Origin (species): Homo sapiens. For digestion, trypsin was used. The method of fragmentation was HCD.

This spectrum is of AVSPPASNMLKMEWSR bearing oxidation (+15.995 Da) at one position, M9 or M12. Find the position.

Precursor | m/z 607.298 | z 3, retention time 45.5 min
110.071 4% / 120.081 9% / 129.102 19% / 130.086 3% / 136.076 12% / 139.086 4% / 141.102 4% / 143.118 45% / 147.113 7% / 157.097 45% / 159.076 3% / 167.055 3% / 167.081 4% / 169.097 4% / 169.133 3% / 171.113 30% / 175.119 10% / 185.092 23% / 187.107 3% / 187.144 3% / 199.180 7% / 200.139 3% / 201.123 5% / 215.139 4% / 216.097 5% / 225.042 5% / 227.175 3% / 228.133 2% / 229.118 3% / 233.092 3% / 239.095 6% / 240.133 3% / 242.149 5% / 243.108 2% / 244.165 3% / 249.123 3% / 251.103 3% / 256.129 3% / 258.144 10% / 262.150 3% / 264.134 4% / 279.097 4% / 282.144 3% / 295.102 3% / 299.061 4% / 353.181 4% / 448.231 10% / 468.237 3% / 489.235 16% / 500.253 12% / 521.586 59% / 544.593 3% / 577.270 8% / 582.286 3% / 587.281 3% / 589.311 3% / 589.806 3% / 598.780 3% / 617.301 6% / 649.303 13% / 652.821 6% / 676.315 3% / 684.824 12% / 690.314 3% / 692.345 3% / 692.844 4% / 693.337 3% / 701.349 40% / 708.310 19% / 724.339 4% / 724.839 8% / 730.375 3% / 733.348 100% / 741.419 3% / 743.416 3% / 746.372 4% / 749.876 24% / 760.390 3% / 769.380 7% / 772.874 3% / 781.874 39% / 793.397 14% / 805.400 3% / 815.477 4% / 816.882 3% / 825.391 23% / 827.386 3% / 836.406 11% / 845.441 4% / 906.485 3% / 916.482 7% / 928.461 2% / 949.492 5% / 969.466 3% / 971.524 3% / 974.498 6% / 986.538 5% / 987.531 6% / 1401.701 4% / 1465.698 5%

The modification resides on M9; written in full, AVSPPASNM[Oxidation]LKMEWSR. The evidence from y(5) at 708.310, y(6) at 836.406 and y(7) at 949.492 fits M9 and not M12.

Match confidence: 0.99
Identified fragments: 141.102: int. PA-CO, 143.118: a(2), 157.097: int. SP-CO, 159.076: int. AS, 167.081: int. SP-H2O, 169.097: int. PA, 171.113: b(2), 175.119: y(1), 185.092: int. SP, 187.107: int. VS, 240.133: b(3)-H2O, 256.129: int. PAS, 258.144: b(3), 262.150: y(2), 264.134: int. SPP-H2O, 282.144: int. SPP, 353.181: int. SPPA, 448.231: y(3), 521.586: y(13)+++, 577.270: y(4), 617.301: y(10)-CH4SO++, 649.303: y(10)++, 652.821: y(11)-CH4SO++, 676.315: y(11)-NH3++, 684.824: y(11)++, 701.349: y(12)-CH4SO++, 708.310: y(5), 724.339: y(12)-H2O++, 724.839: y(12)-NH3++, 733.348: y(12)++, 749.876: y(13)-CH4SO++, 772.874: y(13)-H2O++, 781.874: y(13)++, 793.397: y(14)-CH4SO++, 816.882: y(14)-NH3++, 825.391: y(14)++, 836.406: y(6), 949.492: y(7), 1465.698: y(12)